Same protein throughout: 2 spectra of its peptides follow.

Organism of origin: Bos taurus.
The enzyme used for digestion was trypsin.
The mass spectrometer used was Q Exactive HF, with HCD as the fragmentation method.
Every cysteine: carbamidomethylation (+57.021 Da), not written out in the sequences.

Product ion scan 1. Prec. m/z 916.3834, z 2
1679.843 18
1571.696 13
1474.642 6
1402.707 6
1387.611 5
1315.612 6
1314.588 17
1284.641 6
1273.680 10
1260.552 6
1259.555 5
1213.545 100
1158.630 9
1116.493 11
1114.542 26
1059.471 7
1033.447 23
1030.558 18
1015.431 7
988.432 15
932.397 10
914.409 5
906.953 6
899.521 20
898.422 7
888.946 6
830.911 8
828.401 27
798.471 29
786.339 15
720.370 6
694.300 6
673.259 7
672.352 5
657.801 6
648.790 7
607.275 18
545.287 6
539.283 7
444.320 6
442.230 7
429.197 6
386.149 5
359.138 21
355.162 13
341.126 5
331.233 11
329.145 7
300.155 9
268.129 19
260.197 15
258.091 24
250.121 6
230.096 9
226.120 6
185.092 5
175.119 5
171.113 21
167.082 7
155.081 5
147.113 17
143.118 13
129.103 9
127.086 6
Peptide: EMPCTPGACPGELCPR
Est. probability: 0.99
Lower-ranked matches: none
Fragment annotation: 175.119 = y1 +R, 545.287 = y4 +LCP, 828.401 = y7 +PGE, 988.432 = y8 +C, 1059.471 = y9 +A, 1116.493 = y10 +G, 1213.545 = y11 +P, 607.275 = y11 2+, 1314.588 = y12 +T, 657.801 = y12 2+, 786.339 = y14 2+ +PC, 648.790 = y12-H2O 2+, 226.120 = internal PGA, 341.126 = internal PCT-H2O, 359.138 = internal PCT, 386.149 = internal PGAC
Apparently also in the isolation window: AVEEEDKMTPEQLAIK (2+, m/z 915.96): 147.113 = y1, 171.113 = b2, 260.197 = y2, 300.155 = b3, 331.233 = y3, 429.197 = b4, 444.320 = y4, 798.471 = y7, 899.521 = y8, 932.397 = b8, 1030.558 = y9, 1033.447 = b9, 1273.680 = y11, 1387.611 = b12

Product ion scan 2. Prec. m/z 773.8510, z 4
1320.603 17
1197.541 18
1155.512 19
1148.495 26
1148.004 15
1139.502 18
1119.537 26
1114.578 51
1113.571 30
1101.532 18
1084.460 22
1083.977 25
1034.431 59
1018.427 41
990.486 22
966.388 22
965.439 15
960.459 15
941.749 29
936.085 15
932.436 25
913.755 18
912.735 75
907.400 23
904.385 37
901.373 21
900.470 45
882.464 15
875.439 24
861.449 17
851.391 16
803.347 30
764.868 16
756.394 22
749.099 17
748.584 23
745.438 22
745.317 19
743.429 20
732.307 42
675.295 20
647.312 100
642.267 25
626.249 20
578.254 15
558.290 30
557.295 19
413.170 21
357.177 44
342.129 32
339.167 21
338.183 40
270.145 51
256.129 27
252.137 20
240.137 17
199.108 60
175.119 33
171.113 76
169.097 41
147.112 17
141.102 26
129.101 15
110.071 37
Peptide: TPASPSSAVQVHEVCVCQHNTAGPNCER
Est. probability: 0.99
Lower-ranked matches: none
Fragment annotation: 175.119 = y1 +R, 675.295 = y5, 732.307 = y6 +G, 803.347 = y7 +A, 904.385 = y8 +T, 1018.427 = y9 +N, 1155.512 = y10 +H, 578.254 = y10 2+, 901.373 = y15 2+, 1034.431 = y17 2+ +HE, 1083.977 = y18 2+ +V, 1148.004 = y19 2+ +Q, 1197.541 = y20 2+ +V, 851.391 = y22 3+ +SA, 912.735 = y24 3+ +PS, 941.749 = y25 3+ +S, 965.439 = y26 3+ +A, 748.584 = y27 4+ +P, 199.108 = b2 +TP, 270.145 = b3 +A, 357.177 = b4 +S, 1139.502 = y19-NH3 2+, 252.137 = b3-H2O, 339.167 = b4-H2O, 960.459 = b18-H2O 2+, 171.113 = a2, 141.102 = internal PA-CO, 169.097 = internal PA, 256.129 = internal PAS, 110.071 = imm H

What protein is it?
Laminin subunit beta 3 (LAMB3, F1MMK1).

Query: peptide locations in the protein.
TPASPSSAVQVHEVCVCQHNTAGPNCER (265-292), EMPCTPGACPGELCPR (793-808).

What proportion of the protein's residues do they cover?
44 of the 1172 residues, or 4%.